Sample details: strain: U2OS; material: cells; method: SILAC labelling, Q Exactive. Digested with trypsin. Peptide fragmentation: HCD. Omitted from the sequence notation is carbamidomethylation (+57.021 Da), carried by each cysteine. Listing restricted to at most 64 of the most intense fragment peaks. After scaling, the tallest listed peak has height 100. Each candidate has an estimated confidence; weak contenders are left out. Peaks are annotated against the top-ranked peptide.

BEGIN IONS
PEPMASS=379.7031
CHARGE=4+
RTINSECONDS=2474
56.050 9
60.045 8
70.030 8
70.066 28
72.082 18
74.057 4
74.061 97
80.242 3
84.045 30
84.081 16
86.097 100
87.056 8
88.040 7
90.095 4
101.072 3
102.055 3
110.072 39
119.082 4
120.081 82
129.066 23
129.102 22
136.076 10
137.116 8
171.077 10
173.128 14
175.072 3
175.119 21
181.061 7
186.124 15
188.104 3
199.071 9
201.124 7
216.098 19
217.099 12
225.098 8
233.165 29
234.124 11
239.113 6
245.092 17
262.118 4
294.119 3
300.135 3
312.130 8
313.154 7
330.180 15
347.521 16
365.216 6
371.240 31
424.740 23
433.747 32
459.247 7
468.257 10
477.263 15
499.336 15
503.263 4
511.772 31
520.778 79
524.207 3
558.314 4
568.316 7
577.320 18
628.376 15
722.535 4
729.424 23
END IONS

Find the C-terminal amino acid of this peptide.
Arginine (R).

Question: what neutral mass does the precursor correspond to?
Subtract 1.00728 from the m/z and multiply the result by 4: 1514.783 Da.

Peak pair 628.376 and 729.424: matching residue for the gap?
Observed 101.048, residue mass 101.048, matched to threonine (T).

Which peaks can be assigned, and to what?
60.05 [imm S], 70.07 [imm P], 72.08 [imm V], 74.06 [a1+], 84.05 [imm E-H2O], 84.08 [imm K-NH3], 86.10 [imm L/I], 87.06 [imm N], 102.06 [imm E], 110.07 [imm H], 120.08 [imm F], 173.13 [int. IS-CO], 175.07 [int. SS], 175.12 [y1+], 186.12 [y3++], 188.10 [a2+], 199.07 [b2-NH3+], 201.12 [int. IS], 216.10 [b2+], 225.10 [int. SH], 234.12 [int. NF-CO], 239.11 [int. HT], 262.12 [int. NF], 294.12 [int. SSH-H2O], 312.13 [int. SSH], 347.52 [y9+++], 365.22 [y6++], 371.24 [y3+], 424.74 [y7-H2O++], 433.75 [y7++], 468.26 [y8-H2O++], 477.26 [y8++], 499.34 [y4+], 511.77 [y9-H2O++], 520.78 [y9++], 568.32 [y10-H2O++], 577.32 [y10++], 628.38 [y5+], 729.42 [y6+]

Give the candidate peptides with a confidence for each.
TNFISSHTEKPVR (confidence 99%)

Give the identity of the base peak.
The ion observed at m/z 86.097 is imm L/I. It represents the immonium ion of leucine or isoleucine.

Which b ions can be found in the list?
b2.